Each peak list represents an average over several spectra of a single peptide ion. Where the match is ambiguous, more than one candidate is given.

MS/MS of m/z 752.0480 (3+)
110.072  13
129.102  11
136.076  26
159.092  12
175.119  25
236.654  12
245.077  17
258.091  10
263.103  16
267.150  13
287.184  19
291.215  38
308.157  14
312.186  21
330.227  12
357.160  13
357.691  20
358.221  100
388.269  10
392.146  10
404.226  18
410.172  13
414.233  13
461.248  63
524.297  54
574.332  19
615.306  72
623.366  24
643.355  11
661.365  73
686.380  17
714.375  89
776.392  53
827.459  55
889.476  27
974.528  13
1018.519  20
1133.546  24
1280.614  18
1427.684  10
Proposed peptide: [+144.1021]-AAAPC[+57.0215]VLFFDELDSIGTQR
Estimated probability: 99%
Chemical formula: C97[13C]3H156N25[15N]O31S
Bonds covered: 15 of 18
Annotated peaks: 175.119 -> y1+, 404.226 -> y3+, 461.248 -> y4+, 574.332 -> y5+, 661.365 -> y6+, 776.392 -> y7+, 889.476 -> y8+, 1018.519 -> y9+, 1133.546 -> y10+, 1280.614 -> y11+, 1427.684 -> y12+, 287.184 -> b2+, 358.221 -> b3+, 615.306 -> b5+, 714.375 -> b6+, 827.459 -> b7+, 974.528 -> b8+, 643.355 -> y6-H2O+, 330.227 -> a3+, 686.380 -> a6+, 245.077 -> internal DE, 258.091 -> internal PC[+57.0215], 263.103 -> internal FD, 357.160 -> internal PC[+57.0215]V, 392.146 -> internal FDE, 410.172 -> internal FFD

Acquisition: Species of origin: Plasmodium falciparum. MS2 fragmentation method: HCD.